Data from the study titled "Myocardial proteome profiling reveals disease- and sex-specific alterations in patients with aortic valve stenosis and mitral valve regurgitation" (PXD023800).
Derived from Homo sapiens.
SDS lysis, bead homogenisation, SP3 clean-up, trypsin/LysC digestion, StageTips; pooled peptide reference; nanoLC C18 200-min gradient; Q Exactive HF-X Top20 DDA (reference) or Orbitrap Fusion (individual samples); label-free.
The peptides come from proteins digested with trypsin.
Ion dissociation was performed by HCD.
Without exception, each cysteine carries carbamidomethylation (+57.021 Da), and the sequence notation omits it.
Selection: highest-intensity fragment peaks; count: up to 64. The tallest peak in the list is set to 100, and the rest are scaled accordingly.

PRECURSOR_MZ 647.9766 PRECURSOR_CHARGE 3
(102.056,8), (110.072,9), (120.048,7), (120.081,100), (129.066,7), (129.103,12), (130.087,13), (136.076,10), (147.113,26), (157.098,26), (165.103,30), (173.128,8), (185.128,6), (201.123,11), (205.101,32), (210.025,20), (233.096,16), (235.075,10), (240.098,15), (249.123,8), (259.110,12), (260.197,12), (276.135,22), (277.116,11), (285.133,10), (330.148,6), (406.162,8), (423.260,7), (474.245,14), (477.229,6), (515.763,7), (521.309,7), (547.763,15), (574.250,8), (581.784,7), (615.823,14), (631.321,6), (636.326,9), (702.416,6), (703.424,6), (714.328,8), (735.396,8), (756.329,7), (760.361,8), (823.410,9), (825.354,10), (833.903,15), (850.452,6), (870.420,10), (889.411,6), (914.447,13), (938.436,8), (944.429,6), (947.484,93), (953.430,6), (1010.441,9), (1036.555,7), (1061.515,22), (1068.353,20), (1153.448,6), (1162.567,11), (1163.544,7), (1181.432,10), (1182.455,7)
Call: FQFEEVNCSHQLYIK
Estimated probability: 99%
Modified residues: only the fixed ones
Molecular formula: C88H128N22O26S
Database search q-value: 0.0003
Order not fixed by the main ion series: F1-Q2, N7-L12
Peak labels:
* 102.056 = imm. E
* 110.072 = imm. H
* 120.081 = imm. F
* 129.103 = y1-18
* 130.087 = y1-17
* 136.076 = imm. Y
* 147.113 = y1
* 259.110 = b2-17
* 260.197 = y2
* 276.135 = b2
* 406.162 = FEE internal
* 423.260 = y3
* 515.763 = y8-18^2
* 581.784 = y9^2
* 631.321 = y10^2
* 760.361 = y12^2
* 833.903 = y13^2
* 889.411 = b14-18^2
* 1162.567 = y9